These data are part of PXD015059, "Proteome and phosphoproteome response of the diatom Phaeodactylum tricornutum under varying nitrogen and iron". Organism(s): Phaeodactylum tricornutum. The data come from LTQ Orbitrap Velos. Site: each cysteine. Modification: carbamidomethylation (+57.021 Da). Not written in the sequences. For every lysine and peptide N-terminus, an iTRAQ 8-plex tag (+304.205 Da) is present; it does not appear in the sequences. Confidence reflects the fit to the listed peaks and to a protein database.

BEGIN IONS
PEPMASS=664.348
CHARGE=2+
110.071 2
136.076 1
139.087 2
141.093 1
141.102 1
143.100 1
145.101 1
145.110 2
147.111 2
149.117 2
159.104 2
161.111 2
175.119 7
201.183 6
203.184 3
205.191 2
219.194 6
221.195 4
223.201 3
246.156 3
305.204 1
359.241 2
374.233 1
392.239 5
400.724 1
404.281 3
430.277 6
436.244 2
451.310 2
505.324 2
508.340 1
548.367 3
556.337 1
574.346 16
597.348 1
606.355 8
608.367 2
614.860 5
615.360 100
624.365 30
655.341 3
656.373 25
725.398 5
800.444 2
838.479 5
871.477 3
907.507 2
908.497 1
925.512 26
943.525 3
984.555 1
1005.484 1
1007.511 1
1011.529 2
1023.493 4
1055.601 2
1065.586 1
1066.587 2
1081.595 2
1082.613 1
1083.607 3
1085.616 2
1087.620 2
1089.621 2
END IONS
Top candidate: SLS(ph)PEALAR - secure, 99%
Elemental formula: C47[13C]7H95N15[15N]O20P
Theoretical neutral mass: 1326.6851 Da
Explained intensity: 52%
Cleavages seen: 6 of 8
Annotation: 175.119 -> y1, 246.156 -> y2, 359.241 -> y3, 430.277 -> y4, 656.373 -> y6, 505.324 -> b2, 725.398 -> y7-H3PO4, 838.479 -> y8-H3PO4, 574.346 -> b3-H3PO4, 800.444 -> b5-H3PO4, 871.477 -> b6-H3PO4, 1055.601 -> b8-H3PO4, 615.360 -> prec-H3PO4++, 655.341 -> prec-H2O++